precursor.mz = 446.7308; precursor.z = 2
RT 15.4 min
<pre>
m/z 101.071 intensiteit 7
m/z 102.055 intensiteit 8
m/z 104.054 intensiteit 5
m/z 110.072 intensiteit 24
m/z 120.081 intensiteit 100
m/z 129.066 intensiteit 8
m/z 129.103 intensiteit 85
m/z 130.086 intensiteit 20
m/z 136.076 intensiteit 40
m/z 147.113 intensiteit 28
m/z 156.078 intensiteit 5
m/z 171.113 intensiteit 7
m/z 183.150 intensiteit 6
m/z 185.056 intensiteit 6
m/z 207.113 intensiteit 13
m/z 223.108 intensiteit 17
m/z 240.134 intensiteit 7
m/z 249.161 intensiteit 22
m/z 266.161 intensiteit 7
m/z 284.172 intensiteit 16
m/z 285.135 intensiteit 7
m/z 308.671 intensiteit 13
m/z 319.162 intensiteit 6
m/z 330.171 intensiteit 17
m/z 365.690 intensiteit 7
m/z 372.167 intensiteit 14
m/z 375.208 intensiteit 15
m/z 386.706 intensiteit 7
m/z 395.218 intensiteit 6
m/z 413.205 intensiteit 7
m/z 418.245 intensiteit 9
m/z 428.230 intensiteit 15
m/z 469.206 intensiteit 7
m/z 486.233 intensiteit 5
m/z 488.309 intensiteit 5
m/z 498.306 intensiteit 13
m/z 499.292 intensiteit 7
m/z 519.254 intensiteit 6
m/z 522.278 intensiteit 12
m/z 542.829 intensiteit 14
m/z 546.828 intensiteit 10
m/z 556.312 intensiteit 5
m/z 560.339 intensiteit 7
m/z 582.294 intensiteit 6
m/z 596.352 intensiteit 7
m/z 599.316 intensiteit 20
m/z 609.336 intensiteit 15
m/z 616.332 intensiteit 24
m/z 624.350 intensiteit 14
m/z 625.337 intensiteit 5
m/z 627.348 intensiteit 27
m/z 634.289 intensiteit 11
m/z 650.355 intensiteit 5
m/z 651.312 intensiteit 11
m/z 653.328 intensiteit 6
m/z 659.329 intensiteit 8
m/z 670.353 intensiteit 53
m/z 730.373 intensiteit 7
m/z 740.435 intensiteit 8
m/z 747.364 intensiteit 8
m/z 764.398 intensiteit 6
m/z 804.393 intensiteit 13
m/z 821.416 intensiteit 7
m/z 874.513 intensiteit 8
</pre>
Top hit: AGLKEGNFG (99%)
Mods: none; Precursor mass error: +2.3 ppm; Cleavages seen: 6 of 8; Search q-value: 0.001; Protein: 5,10-methylenetetrahydromethanopterin reductase (mer, Q6M159); Location: 249-257; Order not fixed by the main ion series: K4-E5, F8-G9
Fragment assignments:
<pre>
m/z 101.071 intensiteit 7 [a2]
m/z 102.055 intensiteit 8 [imm. E]
m/z 104.054 intensiteit 5 [none]
m/z 110.072 intensiteit 24 [none]
m/z 120.081 intensiteit 100 [imm. F]
m/z 129.066 intensiteit 8 [b2]
m/z 129.103 intensiteit 85 [none]
m/z 130.086 intensiteit 20 [none]
m/z 136.076 intensiteit 40 [none]
m/z 147.113 intensiteit 28 [none]
m/z 156.078 intensiteit 5 [none]
m/z 171.113 intensiteit 7 [none]
m/z 183.150 intensiteit 6 [none]
m/z 185.056 intensiteit 6 [none]
m/z 207.113 intensiteit 13 [none]
m/z 223.108 intensiteit 17 [y2]
m/z 240.134 intensiteit 7 [none]
m/z 249.161 intensiteit 22 [none]
m/z 266.161 intensiteit 7 [none]
m/z 284.172 intensiteit 16 [none]
m/z 285.135 intensiteit 7 [none]
m/z 308.671 intensiteit 13 [none]
m/z 319.162 intensiteit 6 [none]
m/z 330.171 intensiteit 17 [none]
m/z 365.690 intensiteit 7 [none]
m/z 372.167 intensiteit 14 [none]
m/z 375.208 intensiteit 15 [none]
m/z 386.706 intensiteit 7 [none]
m/z 395.218 intensiteit 6 [none]
m/z 413.205 intensiteit 7 [none]
m/z 418.245 intensiteit 9 [none]
m/z 428.230 intensiteit 15 [none]
m/z 469.206 intensiteit 7 [none]
m/z 486.233 intensiteit 5 [none]
m/z 488.309 intensiteit 5 [none]
m/z 498.306 intensiteit 13 [none]
m/z 499.292 intensiteit 7 [b5]
m/z 519.254 intensiteit 6 [none]
m/z 522.278 intensiteit 12 [none]
m/z 542.829 intensiteit 14 [none]
m/z 546.828 intensiteit 10 [none]
m/z 556.312 intensiteit 5 [b6]
m/z 560.339 intensiteit 7 [none]
m/z 582.294 intensiteit 6 [none]
m/z 596.352 intensiteit 7 [none]
m/z 599.316 intensiteit 20 [none]
m/z 609.336 intensiteit 15 [none]
m/z 616.332 intensiteit 24 [none]
m/z 624.350 intensiteit 14 [none]
m/z 625.337 intensiteit 5 [none]
m/z 627.348 intensiteit 27 [none]
m/z 634.289 intensiteit 11 [y6-NH3]
m/z 650.355 intensiteit 5 [none]
m/z 651.312 intensiteit 11 [y6]
m/z 653.328 intensiteit 6 [b7-NH3]
m/z 659.329 intensiteit 8 [none]
m/z 670.353 intensiteit 53 [b7]
m/z 730.373 intensiteit 7 [none]
m/z 740.435 intensiteit 8 [none]
m/z 747.364 intensiteit 8 [y7-NH3]
m/z 764.398 intensiteit 6 [y7]
m/z 804.393 intensiteit 13 [y8-NH3]
m/z 821.416 intensiteit 7 [y8]
m/z 874.513 intensiteit 8 [none]
</pre>

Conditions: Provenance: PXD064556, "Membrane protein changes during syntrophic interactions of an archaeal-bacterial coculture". The study covers Nitratidesulfovibrio vulgaris str. Hildenborough and Methanococcus maripaludis S2. Sample details: treatment: monoculture; material: whole cells; medium: CCMA medium, anaerobic, 37 °C; time: stationary phase. The peptides result from digestion with trypsin. Instrument: Orbitrap Exploris 480 (fragmentation by HCD).